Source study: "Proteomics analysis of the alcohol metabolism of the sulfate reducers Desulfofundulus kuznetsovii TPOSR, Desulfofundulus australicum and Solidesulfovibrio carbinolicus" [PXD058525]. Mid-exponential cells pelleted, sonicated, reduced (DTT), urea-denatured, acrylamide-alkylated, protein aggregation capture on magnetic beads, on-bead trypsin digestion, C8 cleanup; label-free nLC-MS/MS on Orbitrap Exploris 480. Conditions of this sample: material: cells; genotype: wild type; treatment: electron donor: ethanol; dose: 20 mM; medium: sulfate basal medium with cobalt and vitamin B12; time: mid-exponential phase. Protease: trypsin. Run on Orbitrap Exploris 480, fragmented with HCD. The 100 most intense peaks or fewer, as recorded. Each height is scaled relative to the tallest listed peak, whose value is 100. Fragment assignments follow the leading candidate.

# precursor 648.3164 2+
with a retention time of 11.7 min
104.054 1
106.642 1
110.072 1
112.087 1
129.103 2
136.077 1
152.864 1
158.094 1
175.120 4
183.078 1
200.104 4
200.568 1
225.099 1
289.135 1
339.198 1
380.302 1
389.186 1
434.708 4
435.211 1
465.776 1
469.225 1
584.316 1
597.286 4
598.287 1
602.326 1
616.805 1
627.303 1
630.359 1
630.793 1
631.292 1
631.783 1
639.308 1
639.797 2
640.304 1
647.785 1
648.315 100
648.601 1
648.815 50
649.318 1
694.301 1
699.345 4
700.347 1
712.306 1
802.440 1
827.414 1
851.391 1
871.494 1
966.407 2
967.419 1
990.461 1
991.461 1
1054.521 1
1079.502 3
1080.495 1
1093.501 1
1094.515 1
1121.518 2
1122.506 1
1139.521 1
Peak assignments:
175.120	y1
469.225	y3
597.286	y4
712.306	y5
434.708	y6++
200.104	b2
584.316	b5
699.345	b6
827.414	b7
990.461	b8
1121.518	b9
158.094	y1-NH3
289.135	y2-NH3
694.301	y5-H2O
851.391	y6-NH3
966.407	y7-NH3
1079.502	y8-NH3
183.078	b2-NH3
639.308	p-H2O++
639.797	p-NH3++
648.315	p++
104.054	Imm-M
112.087	Imm-R-NH3
136.077	Imm-Y
435.211	y6++ iso1
598.287	y4 iso1
640.304	p-NH3++ iso1
648.815	p++ iso1
649.318	p++ iso2
700.347	b6 iso1
967.419	y7-NH3 iso1
991.461	b8 iso1
Match: AQIDRDQYMR
How sure: 0.99
PTMs: none; Molecular formula: C53H86N18O18S; Theoretical neutral mass: 1294.6088 Da; Explained intensity: 92%; Protein: tRNA uridine 5-carboxymethylaminomethyl modification enzyme MnmG (mnmG, A0A4P6HPA1)